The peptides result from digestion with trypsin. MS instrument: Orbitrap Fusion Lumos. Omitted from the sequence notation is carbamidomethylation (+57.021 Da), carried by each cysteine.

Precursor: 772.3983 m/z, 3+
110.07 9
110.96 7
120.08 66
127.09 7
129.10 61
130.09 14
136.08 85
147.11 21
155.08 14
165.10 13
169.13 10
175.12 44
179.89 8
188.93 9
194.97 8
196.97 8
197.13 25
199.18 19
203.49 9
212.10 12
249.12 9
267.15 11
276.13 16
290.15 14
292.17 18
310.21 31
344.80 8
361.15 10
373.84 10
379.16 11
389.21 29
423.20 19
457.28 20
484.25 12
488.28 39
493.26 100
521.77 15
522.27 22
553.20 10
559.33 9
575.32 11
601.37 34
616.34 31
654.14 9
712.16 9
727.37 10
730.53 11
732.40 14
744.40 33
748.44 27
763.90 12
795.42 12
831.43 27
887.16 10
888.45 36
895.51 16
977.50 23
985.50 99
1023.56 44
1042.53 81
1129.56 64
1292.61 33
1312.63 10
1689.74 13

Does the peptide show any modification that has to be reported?
None to report.

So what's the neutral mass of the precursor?
The calculation (m/z − 1.00728) × 3 returns 2314.173 Da.

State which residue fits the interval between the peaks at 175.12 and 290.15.
Here the gap is 115.03, a match for aspartate (D) with its residue mass of 115.03.

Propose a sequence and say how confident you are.
KYPVIFFQYSGPGSQQVVDR
Certainty: 99%

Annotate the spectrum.
- y9++, 493.26
- y9, 985.50
- immonium Y, 136.08
- y10, 1042.53
- immonium F, 120.08
- y11, 1129.56
- y1, 175.12
- b8, 1023.56
- b4, 488.28
- y8, 888.45
- b5, 601.37
- y6, 744.40
- y12, 1292.61
- y5, 616.34
- int PVI, 310.21
- b3, 389.21
- y7, 831.43
- b6, 748.44
- int PV, 197.13
- int PVIF, 457.28
- int FFQ, 423.20
- b2, 292.17
- int FQ, 276.13
- b7, 895.51
- y10++, 521.77
- y2, 290.15
- int GP, 155.08
- int PVIFFQ, 732.40
- int GPG, 212.10
- y9-H2O++, 484.25
- int QYS, 379.16
- y6-NH3, 727.37
- int PV-CO, 169.13
- int QYS-H2O, 361.15
- int GP-CO, 127.09

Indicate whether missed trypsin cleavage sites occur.
Count: 1. Location: after K1.